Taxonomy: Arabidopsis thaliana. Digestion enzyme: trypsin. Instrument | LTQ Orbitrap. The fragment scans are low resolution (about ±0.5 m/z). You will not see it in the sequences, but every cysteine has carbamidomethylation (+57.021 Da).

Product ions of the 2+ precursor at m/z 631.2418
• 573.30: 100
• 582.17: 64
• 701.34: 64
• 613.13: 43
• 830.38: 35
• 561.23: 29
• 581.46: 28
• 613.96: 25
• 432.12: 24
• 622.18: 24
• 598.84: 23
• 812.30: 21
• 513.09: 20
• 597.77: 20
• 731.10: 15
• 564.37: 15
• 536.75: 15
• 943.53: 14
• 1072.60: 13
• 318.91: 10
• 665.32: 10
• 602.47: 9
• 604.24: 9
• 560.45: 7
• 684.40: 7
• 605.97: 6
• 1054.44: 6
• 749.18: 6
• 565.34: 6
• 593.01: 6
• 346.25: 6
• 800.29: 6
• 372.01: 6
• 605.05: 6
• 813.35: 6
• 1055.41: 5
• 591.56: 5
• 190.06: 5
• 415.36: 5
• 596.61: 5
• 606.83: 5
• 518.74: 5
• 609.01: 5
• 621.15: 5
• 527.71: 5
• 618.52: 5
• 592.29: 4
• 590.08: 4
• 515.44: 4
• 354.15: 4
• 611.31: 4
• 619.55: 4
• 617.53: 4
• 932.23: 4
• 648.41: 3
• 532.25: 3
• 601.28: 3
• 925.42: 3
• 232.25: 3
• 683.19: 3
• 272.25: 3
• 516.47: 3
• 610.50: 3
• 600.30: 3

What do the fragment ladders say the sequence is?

The precursor at m/z 631.2418, charge 2+, has a neutral mass of 1260.469 Da.

y ladder from the C-terminus, baseline water + proton = 19.018:
y2 232.25: +213.23 = maybe G + R, or N + V; order not shown
y3 346.25: +114.00 = N
y 513.09: +166.84 = a gap (residues unknown)
y 701.34: +188.25 = maybe G + M, or S + T; order not shown
y 830.38: +129.04 = E
y 943.53: +113.15 = L/I
y 1072.60: +129.07 = E
Difference between MH+ and the last y ion: 188.88 = a gap (residues unknown)

b ladder from the N-terminus, baseline proton = 1.007:
b 190.06: +189.05 = a gap (residues unknown)
b 318.91: +128.85 = E
b 432.12: +113.21 = L/I
b 561.23: +129.11 = E
b 648.41: +87.18 = S
b 749.18: +100.77 = T

That gives <189.05>ELEST<166.84>N<213.23>; these steps do not settle the rest. L stands for leucine or isoleucine, which have the same mass.

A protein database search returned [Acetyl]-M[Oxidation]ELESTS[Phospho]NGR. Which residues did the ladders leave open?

[Acetyl]-M[Oxidation] weighs 189.046, for the gap of 189.05.
S[Phospho] weighs 166.998, for the gap of 166.84.
GR weighs 213.123, for the gap of 213.23.
The whole peptide comes to 1260.469 Da, against 1260.469 measured.

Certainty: 95%
Assigned peaks: 582.17 = prec-H3PO4 2+; 701.34 = y6; 830.38 = y7; 561.23 = b4; 432.12 = b3; 622.18 = prec-H2O 2+; 812.30 = y7-H2O; 513.09 = y4; 536.75 = y9 2+; 943.53 = y8; 1072.60 = y9; 318.91 = b2; 1054.44 = y9-H2O; 749.18 = b6; 346.25 = y3; 190.06 = b1; 415.36 = y4-H3PO4; 932.23 = b8-H3PO4; 648.41 = b5; 925.42 = y8-H2O; 232.25 = y2; 683.19 = y6-H2O